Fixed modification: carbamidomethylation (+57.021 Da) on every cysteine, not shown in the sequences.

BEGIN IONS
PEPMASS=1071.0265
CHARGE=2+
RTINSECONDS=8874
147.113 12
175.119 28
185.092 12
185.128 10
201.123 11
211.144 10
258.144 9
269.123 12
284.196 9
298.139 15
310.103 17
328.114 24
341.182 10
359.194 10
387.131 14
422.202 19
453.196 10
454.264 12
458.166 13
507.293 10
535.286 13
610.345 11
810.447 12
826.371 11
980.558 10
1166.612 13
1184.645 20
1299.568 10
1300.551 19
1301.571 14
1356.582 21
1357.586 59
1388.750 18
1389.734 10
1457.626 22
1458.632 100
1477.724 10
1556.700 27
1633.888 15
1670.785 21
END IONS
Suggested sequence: STGLLLVTGPYCYNGCPLR (confidence 90%)
Modifications: only the fixed ones; Molecular formula: C94H149N25O28S2; Monoisotopic mass: 2140.0445 Da; Explained intensity: 23%; Backbone bonds with an ion: 6 of 18; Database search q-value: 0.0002; Taxon: Schistosoma mansoni; Precursor neutral mass: 2140.038 Da
Marked peaks: y1 at 175.12 | y13 at 1556.70 | y12 at 1457.63 | y11 at 1356.58 | b5-H2O at 454.26 | b4 at 359.19 | b4-H2O at 341.18 | y10 at 1299.57 | GLL internal at 284.20 | VTG internal at 258.14

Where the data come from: Sample species: Schistosoma mansoni. Sample conditions: material: male head; time: adult, 45 days after mouse infection; sex: male. Enzyme: trypsin.